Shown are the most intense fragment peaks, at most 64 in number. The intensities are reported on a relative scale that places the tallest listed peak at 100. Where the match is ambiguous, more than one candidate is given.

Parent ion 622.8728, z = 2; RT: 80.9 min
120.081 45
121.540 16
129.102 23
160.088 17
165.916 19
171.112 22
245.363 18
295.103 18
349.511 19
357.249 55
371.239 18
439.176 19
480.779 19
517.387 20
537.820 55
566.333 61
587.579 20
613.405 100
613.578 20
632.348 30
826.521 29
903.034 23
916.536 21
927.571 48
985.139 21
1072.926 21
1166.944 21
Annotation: 357.249 [y3]; 613.405 [y6]; 826.521 [y8]; 927.571 [y9]; 537.820 [y10^2+]; 566.333 [y11^2+]; 171.112 [b2]; 632.348 [b6]; 129.102 [y1-H2O]; 120.081 [immonium F]
Rank 1: IGFTNVGAKPLK (very high)
Molecular formula: C58H97N15O15; Cleavages seen: 6 of 11; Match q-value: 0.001; From protein: Large ribosomal subunit protein uL15m (MRPL10, P36520); Location: 120-131; Organism: Saccharomyces cerevisiae

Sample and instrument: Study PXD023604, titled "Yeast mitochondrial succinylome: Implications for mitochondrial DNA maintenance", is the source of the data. Sample from Saccharomyces cerevisiae. Sample conditions: material: mitochondria (mitoplasts); genotype: wild type; extract: anti-succinyllysine enrichment. Cleavage enzyme: trypsin. The peptide ions were fragmented by HCD; the mass spectrometer was LTQ Orbitrap Elite.